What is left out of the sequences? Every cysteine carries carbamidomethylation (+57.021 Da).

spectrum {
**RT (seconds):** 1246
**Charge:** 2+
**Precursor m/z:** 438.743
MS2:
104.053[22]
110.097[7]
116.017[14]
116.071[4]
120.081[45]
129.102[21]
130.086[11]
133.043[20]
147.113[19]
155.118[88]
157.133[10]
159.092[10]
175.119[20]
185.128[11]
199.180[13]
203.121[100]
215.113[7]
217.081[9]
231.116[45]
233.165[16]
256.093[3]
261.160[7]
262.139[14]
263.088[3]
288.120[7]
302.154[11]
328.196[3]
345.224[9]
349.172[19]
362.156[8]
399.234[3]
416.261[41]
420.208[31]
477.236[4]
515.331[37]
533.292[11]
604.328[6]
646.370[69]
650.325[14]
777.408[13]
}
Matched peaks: [(104.053, "immonium M"), (157.133, "int AL-CO"), (175.119, "y1"), (185.128, "int AL"), (203.121, "a2"), (215.113, "y2-NH3"), (231.116, "b2"), (263.088, "int MM"), (302.154, "int MVA"), (328.196, "y3-NH3"), (345.224, "y3"), (362.156, "b3"), (399.234, "y4-NH3"), (416.261, "y4"), (515.331, "y5"), (646.370, "y6"), (777.408, "y7")]
Possible identities: {"VMMVALGR": 0.99}
Formula: C37H69N11O9S2
Calculated mass: 875.4721 Da
Explained intensity: 51%
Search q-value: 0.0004
Protein match: mRNA turnover protein 4 homolog (MRTO4, Q9UKD2)
Protein positions: 72-79
Precursor neutral mass: 875.471 Da

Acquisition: The sample was obtained from Homo sapiens. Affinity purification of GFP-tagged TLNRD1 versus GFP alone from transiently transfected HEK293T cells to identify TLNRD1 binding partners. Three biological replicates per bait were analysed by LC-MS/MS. Sample details: strain: HEK293T; material: cell lysate; genotype: transient expression of GFP-TLNRD1; treatment: GFP-TLNRD1 bait; medium: DMEM with 10% fetal bovine serum; extract: GFP-Trap pulldown. Protein cleavage by trypsin. Precursors were fragmented using HCD; instrument: Orbitrap Fusion Lumos.